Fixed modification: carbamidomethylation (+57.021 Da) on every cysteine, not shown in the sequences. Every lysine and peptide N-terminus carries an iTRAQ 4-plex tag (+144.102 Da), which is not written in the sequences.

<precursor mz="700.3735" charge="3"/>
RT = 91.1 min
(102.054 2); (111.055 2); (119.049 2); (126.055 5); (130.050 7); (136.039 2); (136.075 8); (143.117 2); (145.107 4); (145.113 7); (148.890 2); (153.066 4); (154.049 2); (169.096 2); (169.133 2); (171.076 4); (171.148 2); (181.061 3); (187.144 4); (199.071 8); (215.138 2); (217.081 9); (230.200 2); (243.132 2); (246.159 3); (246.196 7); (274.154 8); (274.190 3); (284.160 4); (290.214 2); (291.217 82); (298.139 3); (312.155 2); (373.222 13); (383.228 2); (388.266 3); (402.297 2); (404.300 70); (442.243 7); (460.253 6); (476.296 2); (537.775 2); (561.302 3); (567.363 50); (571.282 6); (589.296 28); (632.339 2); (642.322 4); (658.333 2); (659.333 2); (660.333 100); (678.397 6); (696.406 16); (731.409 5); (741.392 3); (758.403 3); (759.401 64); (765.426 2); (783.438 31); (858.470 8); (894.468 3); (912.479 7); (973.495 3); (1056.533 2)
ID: EVSEAVVDTLESEYLK
Reliability: 99%
Modifications: only the fixed ones; Molecular formula: C87[13C]6H151N19[15N]2O33; Monoisotopic mass: 2098.0925 Da; Bonds covered: 14 of 15; Taxon: Homo sapiens; Neutral mass: 2098.099 Da
Peak assignments:
m/z 102.054: immonium E
m/z 136.075: immonium Y
m/z 187.144: int TL-CO
m/z 199.071: int SE-H2O
m/z 215.138: int TL
m/z 217.081: int SE
m/z 243.132: int LE
m/z 246.159: a1
m/z 274.154: b1
m/z 274.190: y1-NH3
m/z 291.217: y1
m/z 373.222: b2
m/z 404.300: y2
m/z 442.243: b3-H2O
m/z 460.253: b3
m/z 561.302: a4
m/z 567.363: y3
m/z 571.282: b4-H2O
m/z 589.296: b4
m/z 632.339: a5
m/z 642.322: b5-H2O
m/z 660.333: b5
m/z 678.397: y4-H2O
m/z 696.406: y4
m/z 731.409: a6
m/z 741.392: b6-H2O
m/z 759.401: b6
m/z 765.426: y5-H2O
m/z 783.438: y5
m/z 858.470: b7
m/z 894.468: y6-H2O
m/z 912.479: y6
m/z 973.495: b8
m/z 1056.533: b9-H2O

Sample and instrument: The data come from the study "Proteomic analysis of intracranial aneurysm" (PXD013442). Sample source (organism): Homo sapiens. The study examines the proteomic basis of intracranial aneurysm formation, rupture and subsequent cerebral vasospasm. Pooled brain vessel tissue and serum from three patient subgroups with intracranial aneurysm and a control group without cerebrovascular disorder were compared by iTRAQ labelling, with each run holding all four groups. Protease for the digest: trypsin. For these measurements the instrument was LTQ Orbitrap and fragmentation was done by HCD.